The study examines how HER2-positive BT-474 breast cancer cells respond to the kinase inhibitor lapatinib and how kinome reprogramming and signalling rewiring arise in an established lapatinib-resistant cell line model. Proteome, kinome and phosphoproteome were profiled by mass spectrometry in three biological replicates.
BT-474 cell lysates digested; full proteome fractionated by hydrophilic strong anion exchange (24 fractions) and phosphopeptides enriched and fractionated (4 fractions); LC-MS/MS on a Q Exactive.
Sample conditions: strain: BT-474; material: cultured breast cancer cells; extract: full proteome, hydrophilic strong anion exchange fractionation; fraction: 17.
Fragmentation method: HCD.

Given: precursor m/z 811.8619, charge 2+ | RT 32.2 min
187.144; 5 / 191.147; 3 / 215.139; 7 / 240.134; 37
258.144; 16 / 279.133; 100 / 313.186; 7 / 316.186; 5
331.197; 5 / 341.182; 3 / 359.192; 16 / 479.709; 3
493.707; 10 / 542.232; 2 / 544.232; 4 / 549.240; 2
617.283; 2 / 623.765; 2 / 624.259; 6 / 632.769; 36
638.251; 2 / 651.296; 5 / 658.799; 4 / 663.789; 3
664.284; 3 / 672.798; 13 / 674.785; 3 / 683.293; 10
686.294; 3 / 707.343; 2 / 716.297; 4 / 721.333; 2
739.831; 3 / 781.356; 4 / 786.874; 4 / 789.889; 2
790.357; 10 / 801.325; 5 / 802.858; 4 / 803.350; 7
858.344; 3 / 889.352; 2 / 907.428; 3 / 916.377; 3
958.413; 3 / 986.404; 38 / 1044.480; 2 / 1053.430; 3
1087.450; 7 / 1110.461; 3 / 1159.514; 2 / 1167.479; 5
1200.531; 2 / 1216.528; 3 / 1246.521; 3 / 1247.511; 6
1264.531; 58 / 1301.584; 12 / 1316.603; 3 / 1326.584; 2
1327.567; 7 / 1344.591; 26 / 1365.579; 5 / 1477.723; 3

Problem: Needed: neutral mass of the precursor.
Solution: Take the m/z, subtract 1.00728, multiply what remains by 2, and you get 1621.709 Da.

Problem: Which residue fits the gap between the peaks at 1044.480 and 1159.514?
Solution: The gap is 115.034, which matches aspartate (D), residue mass 115.027.

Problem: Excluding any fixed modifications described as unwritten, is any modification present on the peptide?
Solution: Yes. Reportable: carbamylation on the N-terminus.

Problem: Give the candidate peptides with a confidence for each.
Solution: [Carbamyl]-TLTPGGHAEHDGQPY (firm)

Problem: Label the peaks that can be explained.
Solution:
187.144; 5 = int(LT-CO) / 191.147; 3 = ? / 215.139; 7 = int(LT) / 240.134; 37 = b2-H2O
258.144; 16 = b2 / 279.133; 100 = y2 / 313.186; 7 = ? / 316.186; 5 = ?
331.197; 5 = a3 / 341.182; 3 = b3-H2O / 359.192; 16 = b3 / 479.709; 3 = ?
493.707; 10 = ? / 542.232; 2 = ? / 544.232; 4 = ? / 549.240; 2 = int(PGGHAE)
617.283; 2 = ? / 623.765; 2 = y12-H2O++ / 624.259; 6 = y12-NH3++ / 632.769; 36 = y12++
638.251; 2 = ? / 651.296; 5 = ? / 658.799; 4 = ? / 663.789; 3 = b13-H2O++
664.284; 3 = b13-NH3++ / 672.798; 13 = b13++ / 674.785; 3 = y13-NH3++ / 683.293; 10 = y13++
686.294; 3 = ? / 707.343; 2 = b7 / 716.297; 4 = y6 / 721.333; 2 = ?
739.831; 3 = y14++ / 781.356; 4 = ? / 786.874; 4 = ? / 789.889; 2 = ?
790.357; 10 = ? / 801.325; 5 = ? / 802.858; 4 = p-H2O++ / 803.350; 7 = p-NH3++
858.344; 3 = ? / 889.352; 2 = ? / 907.428; 3 = b9 / 916.377; 3 = y8
958.413; 3 = ? / 986.404; 38 = ? / 1044.480; 2 = b10 / 1053.430; 3 = y9
1087.450; 7 = ? / 1110.461; 3 = y10 / 1159.514; 2 = b11 / 1167.479; 5 = y11
1200.531; 2 = ? / 1216.528; 3 = b12 / 1246.521; 3 = y12-H2O / 1247.511; 6 = y12-NH3
1264.531; 58 = y12 / 1301.584; 12 = ? / 1316.603; 3 = a13 / 1326.584; 2 = b13-H2O
1327.567; 7 = b13-NH3 / 1344.591; 26 = b13 / 1365.579; 5 = y13 / 1477.723; 3 = ?

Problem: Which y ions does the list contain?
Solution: y2, y6, y8, y9, y10, y11, y12, y13 and y14.